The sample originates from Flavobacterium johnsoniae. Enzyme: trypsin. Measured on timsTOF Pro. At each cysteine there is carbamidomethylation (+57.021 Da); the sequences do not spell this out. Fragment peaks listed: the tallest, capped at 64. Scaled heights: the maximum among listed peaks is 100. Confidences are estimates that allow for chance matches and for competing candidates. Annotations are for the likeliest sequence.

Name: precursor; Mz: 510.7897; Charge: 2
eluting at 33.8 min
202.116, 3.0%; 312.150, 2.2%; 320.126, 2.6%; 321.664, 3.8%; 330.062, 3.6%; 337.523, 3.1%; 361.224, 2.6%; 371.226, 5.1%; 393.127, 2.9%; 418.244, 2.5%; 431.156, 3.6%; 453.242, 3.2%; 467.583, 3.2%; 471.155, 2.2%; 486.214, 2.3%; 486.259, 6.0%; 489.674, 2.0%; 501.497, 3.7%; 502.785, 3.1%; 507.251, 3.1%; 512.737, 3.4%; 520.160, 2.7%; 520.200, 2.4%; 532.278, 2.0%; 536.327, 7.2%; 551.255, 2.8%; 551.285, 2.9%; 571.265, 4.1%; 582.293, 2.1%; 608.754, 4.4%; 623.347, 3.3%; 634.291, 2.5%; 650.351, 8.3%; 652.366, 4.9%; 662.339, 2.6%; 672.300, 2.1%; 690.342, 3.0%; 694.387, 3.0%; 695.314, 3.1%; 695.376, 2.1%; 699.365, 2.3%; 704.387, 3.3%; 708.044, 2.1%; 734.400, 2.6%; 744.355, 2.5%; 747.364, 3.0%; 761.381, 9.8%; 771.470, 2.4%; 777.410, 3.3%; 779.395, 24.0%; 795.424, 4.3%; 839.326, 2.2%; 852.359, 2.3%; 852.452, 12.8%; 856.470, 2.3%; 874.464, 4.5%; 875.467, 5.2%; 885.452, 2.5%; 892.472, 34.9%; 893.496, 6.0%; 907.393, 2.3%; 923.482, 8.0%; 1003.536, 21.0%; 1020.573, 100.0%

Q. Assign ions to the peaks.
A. y6 650.351 | y7 779.395 | y8 892.472 | b3 371.226 | b4 486.259 | b6 690.342 | b7 761.381 | b8 874.464 | y8-NH3 875.467 | b7-NH3 744.355 | b8-H2O 856.470 | precursor 1020.573 | internal DFG 320.126

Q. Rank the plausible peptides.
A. KLEDFGAIK, 0.99

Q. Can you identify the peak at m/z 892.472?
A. The peak at m/z 892.472 is the ion y8, which here means the last 8 residues (LEDFGAIK), charge 1+.

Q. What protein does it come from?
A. Cof-like hydrolase (SAMN05444388_12112, A0A1M5VXY7), residues 147 to 155.

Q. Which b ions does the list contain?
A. b3, b4, b6, b7 and b8.

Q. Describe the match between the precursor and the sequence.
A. The deviation from the calculated m/z of 510.7898 is -0.3 ppm.